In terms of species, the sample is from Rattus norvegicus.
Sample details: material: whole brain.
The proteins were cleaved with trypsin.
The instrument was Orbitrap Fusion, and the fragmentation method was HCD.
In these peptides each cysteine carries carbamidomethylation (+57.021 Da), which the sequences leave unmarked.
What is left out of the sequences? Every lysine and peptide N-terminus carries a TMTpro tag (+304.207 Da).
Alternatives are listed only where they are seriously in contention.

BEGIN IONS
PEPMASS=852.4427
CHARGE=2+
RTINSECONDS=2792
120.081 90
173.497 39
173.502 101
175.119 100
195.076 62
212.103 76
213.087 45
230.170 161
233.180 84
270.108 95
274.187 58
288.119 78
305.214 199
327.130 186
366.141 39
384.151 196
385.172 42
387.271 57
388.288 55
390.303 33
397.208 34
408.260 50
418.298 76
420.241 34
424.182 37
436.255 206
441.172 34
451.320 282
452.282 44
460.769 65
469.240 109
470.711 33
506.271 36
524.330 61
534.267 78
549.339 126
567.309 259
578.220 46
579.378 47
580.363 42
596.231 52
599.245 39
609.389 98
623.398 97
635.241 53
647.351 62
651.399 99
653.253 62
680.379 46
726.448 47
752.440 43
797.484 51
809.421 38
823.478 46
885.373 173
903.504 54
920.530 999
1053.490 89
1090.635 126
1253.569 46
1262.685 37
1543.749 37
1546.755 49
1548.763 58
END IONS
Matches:
#1 MLMEEDAEK (0.99)
PTMs: only the fixed ones; Monoisotopic mass: 1702.8767 Da; Mass error: -3.4 ppm; Share of listed intensity explained: 20%; Protein's organism: Rattus norvegicus; Precursor neutral mass: 1702.871 Da; Order not shown by the fragments: E5-D6
Fragment ions:
m/z 305.21: intact tag
m/z 408.26: a1
m/z 436.26: b1
m/z 451.32: y1
m/z 549.34: b2
m/z 580.36: y2
m/z 651.40: y3
m/z 680.38: b3
m/z 809.42: b4
m/z 1053.49: b6
m/z 1253.57: b8